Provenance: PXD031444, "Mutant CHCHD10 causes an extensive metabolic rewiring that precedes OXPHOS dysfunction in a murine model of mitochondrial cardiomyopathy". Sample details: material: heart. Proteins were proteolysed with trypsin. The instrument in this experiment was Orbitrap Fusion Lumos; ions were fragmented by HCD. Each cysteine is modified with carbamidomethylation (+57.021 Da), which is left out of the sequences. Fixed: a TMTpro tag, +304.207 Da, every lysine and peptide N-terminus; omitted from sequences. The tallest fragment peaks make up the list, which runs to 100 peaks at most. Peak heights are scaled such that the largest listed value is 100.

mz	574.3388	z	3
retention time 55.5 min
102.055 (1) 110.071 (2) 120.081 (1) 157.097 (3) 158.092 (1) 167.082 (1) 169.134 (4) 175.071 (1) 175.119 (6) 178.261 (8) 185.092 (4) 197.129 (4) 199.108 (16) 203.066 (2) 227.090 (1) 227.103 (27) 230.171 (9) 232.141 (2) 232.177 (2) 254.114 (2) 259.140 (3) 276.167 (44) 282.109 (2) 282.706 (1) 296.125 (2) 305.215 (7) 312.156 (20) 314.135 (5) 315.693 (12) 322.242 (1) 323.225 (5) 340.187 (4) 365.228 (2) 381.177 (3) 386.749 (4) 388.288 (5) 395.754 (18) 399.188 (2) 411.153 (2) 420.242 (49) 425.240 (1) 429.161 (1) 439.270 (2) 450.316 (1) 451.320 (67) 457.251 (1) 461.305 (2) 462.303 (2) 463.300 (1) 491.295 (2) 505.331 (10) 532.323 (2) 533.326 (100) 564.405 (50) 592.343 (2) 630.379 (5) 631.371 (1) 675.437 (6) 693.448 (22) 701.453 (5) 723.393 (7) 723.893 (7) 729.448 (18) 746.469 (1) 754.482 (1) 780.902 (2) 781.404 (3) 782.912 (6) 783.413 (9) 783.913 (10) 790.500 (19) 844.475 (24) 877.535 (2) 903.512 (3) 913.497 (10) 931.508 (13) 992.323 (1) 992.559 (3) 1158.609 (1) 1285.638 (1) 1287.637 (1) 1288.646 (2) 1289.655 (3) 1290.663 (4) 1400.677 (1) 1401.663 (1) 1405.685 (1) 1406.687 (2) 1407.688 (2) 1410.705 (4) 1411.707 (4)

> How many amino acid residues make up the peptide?
It has 10 residues.

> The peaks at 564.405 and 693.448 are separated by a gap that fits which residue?
The match is glutamate (E): gap 129.043, residue mass 129.043.

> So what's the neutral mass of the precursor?
Multiplying (m/z − 1.00728) by 3 gives a neutral mass of 1719.995 Da.

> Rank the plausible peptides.
- DIPVDSPELK | very high

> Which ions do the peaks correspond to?
y1 451.320, y2 564.405, y2^2 282.706, y3 693.448, y4 790.500, y4^2 395.754, y5 877.535, y5^2 439.270, y6 992.559, b1 420.242, b2 533.326, b3 630.379, b4 729.448, b5 844.475, b6 931.508, y3-H2O 675.437, y4-H2O^2 386.749, b6-H2O 913.497, a2 505.331, a4 701.453, a6 903.512, internal SP-CO 157.097, internal SP-H2O 167.082, internal PV-CO 169.134, internal DS-CO 175.071, internal SP 185.092, internal PV 197.129, internal PE-CO 199.108, internal DS 203.066, internal PE 227.103, internal SPE-H2O 296.125, internal PVD 312.156, internal SPE 314.135, internal PEL 340.187, internal PVDS 399.188, internal IPVD 425.240, internal DSPE 429.161, imm. E 102.055, whole tag 305.215